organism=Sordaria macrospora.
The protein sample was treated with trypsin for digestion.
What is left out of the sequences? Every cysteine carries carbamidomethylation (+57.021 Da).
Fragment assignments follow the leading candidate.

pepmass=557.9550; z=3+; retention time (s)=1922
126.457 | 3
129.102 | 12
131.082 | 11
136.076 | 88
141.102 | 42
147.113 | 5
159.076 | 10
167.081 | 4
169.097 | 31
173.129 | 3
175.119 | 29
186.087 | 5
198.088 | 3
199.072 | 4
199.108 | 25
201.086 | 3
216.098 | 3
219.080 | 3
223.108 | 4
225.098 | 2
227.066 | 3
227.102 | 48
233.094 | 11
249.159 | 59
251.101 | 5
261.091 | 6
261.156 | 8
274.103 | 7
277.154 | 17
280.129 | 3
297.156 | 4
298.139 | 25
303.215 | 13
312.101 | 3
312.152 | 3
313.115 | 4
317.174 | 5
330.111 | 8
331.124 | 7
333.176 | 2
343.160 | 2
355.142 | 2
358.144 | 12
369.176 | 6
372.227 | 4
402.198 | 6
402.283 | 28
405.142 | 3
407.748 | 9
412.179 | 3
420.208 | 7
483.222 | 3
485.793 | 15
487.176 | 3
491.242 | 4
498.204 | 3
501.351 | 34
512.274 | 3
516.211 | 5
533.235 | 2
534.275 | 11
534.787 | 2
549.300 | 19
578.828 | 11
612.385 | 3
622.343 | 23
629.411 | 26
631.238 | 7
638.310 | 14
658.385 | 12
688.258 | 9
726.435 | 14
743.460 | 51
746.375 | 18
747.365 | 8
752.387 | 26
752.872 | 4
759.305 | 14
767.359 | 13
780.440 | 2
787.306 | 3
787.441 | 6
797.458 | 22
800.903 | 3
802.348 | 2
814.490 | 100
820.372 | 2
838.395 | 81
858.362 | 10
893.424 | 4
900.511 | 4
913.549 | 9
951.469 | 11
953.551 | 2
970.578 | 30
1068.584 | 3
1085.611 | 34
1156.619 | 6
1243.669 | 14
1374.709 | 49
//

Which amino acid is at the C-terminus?
R, that is, arginine.

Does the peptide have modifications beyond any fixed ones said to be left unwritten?
The answer is no.

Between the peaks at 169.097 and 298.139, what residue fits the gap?
It works out to 129.042, which fits glutamate (E) (residue mass 129.043).

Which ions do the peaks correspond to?
175.119 y(1)+ +R | 303.215 y(2)+ +K | 402.283 y(3)+ +V | 501.351 y(4)+ +V | 629.411 y(5)+ +Q | 743.460 y(6)+ +N | 372.227 y(6)++ | 814.490 y(7)+ +A | 407.748 y(7)++ | 913.549 y(8)+ +V | 970.578 y(9)+ +G | 485.793 y(9)++ | 1085.611 y(10)+ +D | 578.828 y(11)++ +A | 1243.669 y(12)+ +S | 622.343 y(12)++ | 1374.709 y(13)+ +M | 752.387 y(14)++ +E | 800.903 y(15)++ +P | 534.275 y(15)+++ | 169.097 b(2)+ +AP | 298.139 b(3)+ +E | 516.211 b(5)+ +MS | 759.305 b(8)+ +ADG | 858.362 b(9)+ +V | 612.385 y(5)-NH3+ | 726.435 y(6)-NH3+ | 797.458 y(7)-NH3+ | 953.551 y(9)-NH3+ | 1068.584 y(10)-NH3+ | 534.787 y(10)-NH3++ | 280.129 b(3)-H2O+ | 498.204 b(5)-H2O+ | 141.102 a(2)+ | 131.082 int SA-CO | 159.076 int SA | 186.087 int AN | 199.108 int PE-CO | 219.080 int MS | 227.102 int PE | 233.094 int EM-CO | 261.091 int EM | 274.103 int SAD | 331.124 int SADG | 343.160 int ADGV | 358.144 int PEM | 405.142 int MSAD | 631.238 int PEMSAD

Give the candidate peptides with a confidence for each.
APEMSADGVANQVVKR
Probability: 99%
Looks chimeric with: YLAEFASGEK, 2+, precursor 557.77. Ions: 147.113 y(1)+ | 277.154 b(2)+ | 333.176 y(3)+ | 420.208 y(4)+ | 638.310 y(6)+ | 767.359 y(7)+ | 838.395 y(8)+